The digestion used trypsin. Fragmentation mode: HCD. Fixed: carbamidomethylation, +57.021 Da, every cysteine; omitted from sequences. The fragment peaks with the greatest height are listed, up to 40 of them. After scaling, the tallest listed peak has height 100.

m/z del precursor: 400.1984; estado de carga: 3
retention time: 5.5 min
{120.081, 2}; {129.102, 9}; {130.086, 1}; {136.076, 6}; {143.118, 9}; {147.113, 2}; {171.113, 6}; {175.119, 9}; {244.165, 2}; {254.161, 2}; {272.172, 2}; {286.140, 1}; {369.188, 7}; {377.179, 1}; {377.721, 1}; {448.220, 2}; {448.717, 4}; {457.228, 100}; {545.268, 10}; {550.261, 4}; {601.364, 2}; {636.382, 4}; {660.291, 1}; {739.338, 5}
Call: VADPRDPASDR (almost certain)
PTMs: none
Chemical formula: C48H79N17O19
Error: -0.4 ppm
Share of listed intensity explained: 81%
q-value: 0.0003
Annotation:
mz,ion
175.119,y1
377.179,y3
448.220,y4
545.268,y5
660.291,y6
457.228,y8++
550.261,y10++
171.113,b2
286.140,b3
448.717,y8-NH3++
143.118,a2
254.161,int. PR
369.188,int. DPR